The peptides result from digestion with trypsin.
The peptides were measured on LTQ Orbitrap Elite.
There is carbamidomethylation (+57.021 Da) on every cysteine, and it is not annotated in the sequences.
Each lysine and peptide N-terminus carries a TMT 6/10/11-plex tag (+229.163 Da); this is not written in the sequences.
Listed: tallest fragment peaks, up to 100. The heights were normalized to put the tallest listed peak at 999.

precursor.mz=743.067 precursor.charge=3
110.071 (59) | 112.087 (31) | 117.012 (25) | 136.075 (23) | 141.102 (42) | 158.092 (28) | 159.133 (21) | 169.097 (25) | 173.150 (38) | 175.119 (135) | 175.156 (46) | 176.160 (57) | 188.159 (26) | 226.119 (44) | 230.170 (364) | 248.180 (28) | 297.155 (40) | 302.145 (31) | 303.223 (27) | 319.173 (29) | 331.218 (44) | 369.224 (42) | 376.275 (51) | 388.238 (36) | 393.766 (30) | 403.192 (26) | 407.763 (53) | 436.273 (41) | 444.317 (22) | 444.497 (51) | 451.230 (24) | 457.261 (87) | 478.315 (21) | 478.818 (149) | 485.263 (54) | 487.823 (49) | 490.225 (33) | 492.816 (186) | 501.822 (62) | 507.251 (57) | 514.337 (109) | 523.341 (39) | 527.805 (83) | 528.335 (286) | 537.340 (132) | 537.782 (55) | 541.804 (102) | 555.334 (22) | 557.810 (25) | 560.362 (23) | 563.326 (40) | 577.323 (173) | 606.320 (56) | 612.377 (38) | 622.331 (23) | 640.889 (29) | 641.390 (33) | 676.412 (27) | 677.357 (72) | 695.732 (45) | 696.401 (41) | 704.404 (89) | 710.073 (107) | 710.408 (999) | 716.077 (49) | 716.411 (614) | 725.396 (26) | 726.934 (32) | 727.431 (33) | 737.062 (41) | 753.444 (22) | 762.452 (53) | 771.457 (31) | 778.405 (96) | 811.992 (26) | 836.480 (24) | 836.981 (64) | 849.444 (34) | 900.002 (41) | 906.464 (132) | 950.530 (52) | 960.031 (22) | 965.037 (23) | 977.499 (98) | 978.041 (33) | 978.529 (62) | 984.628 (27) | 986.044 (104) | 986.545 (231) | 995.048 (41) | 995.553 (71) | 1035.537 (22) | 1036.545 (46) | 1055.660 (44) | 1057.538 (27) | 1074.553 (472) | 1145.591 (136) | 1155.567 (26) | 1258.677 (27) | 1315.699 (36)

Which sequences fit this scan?
TGS(ph)KGLAPAGATAVSTGSR
Confidence: 99%
Alternatives: nothing close

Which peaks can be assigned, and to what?
112.09 (Imm-R-NH3), 141.10 (int AP-CO), 158.09 (y1-NH3), 169.10 (int AP), 175.12 (y1), 226.12 (int PAG), 230.17 (intact tag), 297.16 (int APAG), 302.15 (y3-NH3), 303.22 (a1), 319.17 (y3), 331.22 (b1), 388.24 (b2), 403.19 (y4-NH3), 407.76 (b4-H3PO4++), 436.27 (b5-H3PO4++), 457.26 (b3-H3PO4), 485.26 (b5++), 490.23 (y5-NH3), 492.82 (b6-H3PO4++), 507.25 (y5), 528.34 (b7-H3PO4++), 537.78 (y12++), 541.80 (b6++), 577.32 (b7++), 606.32 (y6), 612.38 (b9-H3PO4++), 640.89 (b10-H3PO4++), 641.39 (b10-H3PO4++ 13C), 676.41 (b11-H3PO4++), 677.36 (y7), 710.41 (p-H3PO4+++), 725.40 (b11++), 726.93 (b12-H3PO4++), 727.43 (b12-H3PO4++ 13C), 737.06 (p-H2O+++), 762.45 (b13-H3PO4++), 778.41 (y8), 811.99 (b14-H3PO4++), 836.98 (y16++), 849.44 (y9), 900.00 (y18-H3PO4++), 906.46 (y10), 977.50 (y11), 984.63 (b6-H3PO4), 1055.66 (b7-H3PO4), 1074.55 (y12), 1145.59 (y13), 1258.68 (y14), 1315.70 (y15)

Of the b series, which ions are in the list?
b1, b2, b5, b6, b7 and b11.